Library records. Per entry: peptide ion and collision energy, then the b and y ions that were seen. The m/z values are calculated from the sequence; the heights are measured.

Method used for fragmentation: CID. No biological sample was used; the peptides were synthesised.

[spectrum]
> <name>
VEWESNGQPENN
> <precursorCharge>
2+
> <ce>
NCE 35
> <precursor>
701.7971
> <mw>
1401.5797
MZ,I(rel),Ion
229.118,61,b_2+
247.104,61,y_2+
415.198,61,b_3+
473.199,1000,y_4+
544.240,333,b_4+
601.258,30,y_5+
631.272,121,b_5+
658.279,212,y_6+
745.315,30,b_6+
772.322,61,y_7+
859.354,91,y_8+
930.395,515,b_8+
988.397,61,y_9+
1027.448,30,b_9+
1156.491,61,b_10+

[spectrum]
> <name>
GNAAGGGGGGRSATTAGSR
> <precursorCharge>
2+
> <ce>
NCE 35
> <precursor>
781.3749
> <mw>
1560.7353
MZ,I(rel),Ion
243.109,90,b_3+
262.151,10,y_2+
314.146,80,b_4+
319.172,110,y_3+
390.210,130,y_4+
450.208,100,b_12++
453.741,10,y_9++
482.252,20,y_10++
485.210,10,b_7+
491.257,230,y_5+
510.763,60,y_11++
536.250,10,b_14++
539.273,130,y_12++
542.232,40,b_8+
567.784,40,y_13++
586.774,10,b_15++
592.305,260,y_6+
596.295,120,y_14++
622.292,30,b_16++
624.806,220,y_15++
650.803,30,b_17++
656.275,30,b_10+
660.324,100,y_16++
663.342,400,y_7+
694.319,20,b_18++
695.843,160,y_17++
750.374,1000,y_8+
752.864,70,y_18++
812.376,310,b_11+
899.408,140,b_12+
906.475,10,y_9+
970.445,190,b_13+
1020.518,20,y_11+
1071.493,170,b_14+
1172.540,180,b_15+
1243.577,210,b_16+
1300.599,100,b_17+
1387.631,330,b_18+

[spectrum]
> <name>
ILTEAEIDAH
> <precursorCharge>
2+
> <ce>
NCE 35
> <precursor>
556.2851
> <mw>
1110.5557
MZ,I(rel),Ion
227.175,220,b_2+
328.223,50,b_3+
342.141,70,y_3+
443.201,180,y_8++
455.225,90,y_4+
457.266,70,b_4+
499.743,70,y_9++
528.303,180,b_5+
584.267,150,y_5+
655.305,200,y_6+
657.345,70,b_6+
770.429,50,b_7+
784.347,130,y_7+
885.456,1000,b_8+
956.494,40,b_9+
998.479,40,y_9+

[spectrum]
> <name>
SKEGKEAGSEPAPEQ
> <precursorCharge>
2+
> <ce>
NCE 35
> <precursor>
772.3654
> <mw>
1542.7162
MZ,I(rel),Ion
345.177,40,b_3+
373.172,810,y_3+
402.198,20,b_4+
444.209,70,y_4+
530.293,60,b_5+
541.262,490,y_5+
571.770,20,y_11++
586.283,20,b_12++
634.810,40,b_13++
659.336,30,b_6+
670.304,100,y_6+
699.331,440,b_14++
728.849,80,y_14++
730.373,190,b_7+
757.336,70,y_7+
787.394,40,b_8+
814.358,80,y_8+
874.427,180,b_9+
885.395,80,y_9+
1003.469,700,b_10+
1014.437,40,y_10+
1100.522,30,b_11+
1142.532,20,y_11+
1171.559,1000,b_12+
1199.554,90,y_12+
1328.596,70,y_13+
1397.654,30,b_14+

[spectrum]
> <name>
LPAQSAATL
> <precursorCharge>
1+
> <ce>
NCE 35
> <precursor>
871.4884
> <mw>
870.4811
MZ,I(rel),Ion
282.181,33,b_3+
410.240,312,b_4+
462.256,66,y_5+
497.272,246,b_5+
568.309,541,b_6+
590.314,213,y_6+
639.346,1000,b_7+
661.352,98,y_7+
740.394,820,b_8+
758.404,344,y_8+

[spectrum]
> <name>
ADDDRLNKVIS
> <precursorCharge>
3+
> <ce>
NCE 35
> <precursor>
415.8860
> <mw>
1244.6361
MZ,I(rel),Ion
187.071,114,b_2+
219.134,25,y_2+
302.098,51,b_3+
337.216,13,y_6++
343.659,25,b_6++
400.680,51,b_7++
464.728,13,b_8++
472.780,139,y_8++
514.262,51,b_9++
530.293,1000,y_9++
560.340,25,y_5+
570.804,240,b_10++
587.807,342,y_10++
673.424,25,y_6+

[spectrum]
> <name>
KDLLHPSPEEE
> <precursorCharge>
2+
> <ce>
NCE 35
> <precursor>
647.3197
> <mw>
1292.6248
MZ,I(rel),Ion
244.129,50,b_2+
277.103,20,y_2+
357.213,40,b_3+
470.297,130,b_4+
503.198,380,y_4+
509.272,80,b_9++
573.793,430,b_10++
583.272,30,y_10++
590.230,140,y_5+
607.356,1000,b_5+
687.283,790,y_6+
704.409,40,b_6+
791.441,220,b_7+
824.342,250,y_7+
888.494,10,b_8+
937.426,30,y_8+
1017.536,130,b_9+
1050.510,70,y_9+
1146.579,40,b_10+
1165.537,140,y_10+